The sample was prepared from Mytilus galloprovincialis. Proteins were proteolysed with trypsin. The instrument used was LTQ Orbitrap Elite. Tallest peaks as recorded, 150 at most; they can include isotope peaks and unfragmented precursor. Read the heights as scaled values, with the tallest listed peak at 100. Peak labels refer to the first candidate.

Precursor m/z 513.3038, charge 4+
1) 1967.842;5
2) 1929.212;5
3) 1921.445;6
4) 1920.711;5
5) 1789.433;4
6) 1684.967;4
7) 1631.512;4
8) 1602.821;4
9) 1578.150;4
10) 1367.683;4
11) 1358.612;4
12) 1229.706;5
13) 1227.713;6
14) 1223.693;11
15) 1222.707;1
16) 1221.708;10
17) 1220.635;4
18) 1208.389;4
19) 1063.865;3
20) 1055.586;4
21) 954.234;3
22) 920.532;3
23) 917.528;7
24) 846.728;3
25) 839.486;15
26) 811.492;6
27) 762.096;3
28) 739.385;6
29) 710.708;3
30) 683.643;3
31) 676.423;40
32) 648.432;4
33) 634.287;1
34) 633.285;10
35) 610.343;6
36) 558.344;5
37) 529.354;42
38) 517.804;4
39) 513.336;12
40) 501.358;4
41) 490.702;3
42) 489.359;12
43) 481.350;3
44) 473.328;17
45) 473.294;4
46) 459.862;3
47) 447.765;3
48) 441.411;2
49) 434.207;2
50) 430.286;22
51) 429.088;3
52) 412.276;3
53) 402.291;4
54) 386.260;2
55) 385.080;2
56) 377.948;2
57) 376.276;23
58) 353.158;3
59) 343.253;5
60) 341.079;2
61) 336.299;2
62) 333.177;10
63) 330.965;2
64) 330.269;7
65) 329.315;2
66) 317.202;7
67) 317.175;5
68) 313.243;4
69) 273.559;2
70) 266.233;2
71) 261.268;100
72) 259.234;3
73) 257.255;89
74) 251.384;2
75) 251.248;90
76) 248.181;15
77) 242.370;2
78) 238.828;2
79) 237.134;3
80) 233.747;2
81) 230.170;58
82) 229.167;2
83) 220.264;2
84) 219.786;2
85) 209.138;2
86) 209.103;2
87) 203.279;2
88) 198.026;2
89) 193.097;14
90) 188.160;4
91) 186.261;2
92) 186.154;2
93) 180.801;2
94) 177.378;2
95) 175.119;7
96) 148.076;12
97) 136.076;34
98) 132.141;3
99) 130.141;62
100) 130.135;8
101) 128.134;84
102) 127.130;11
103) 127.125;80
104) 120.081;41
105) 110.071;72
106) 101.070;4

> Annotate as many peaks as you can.
tag reporter = 128.134, tag reporter = 127.125, imm. H = 110.071, tag reporter = 130.141, cleaved tag = 230.170, b3 = 529.354, imm. F = 120.081, b4 = 676.423, imm. Y = 136.076, y1 = 376.276, b2 = 430.286, y2 = 473.328, b5 = 839.486, tag reporter = 127.130, tag reporter = 130.135, b1 = 317.202, a5 = 811.492, a3 = 501.358, a2 = 402.291, a4 = 648.432, b2-H2O = 412.276

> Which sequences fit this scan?
[TMT6plex]-SLVFYHEDK[TMT6plex]PK[TMT6plex]
Estimated probability: 99%
Close rivals: n/a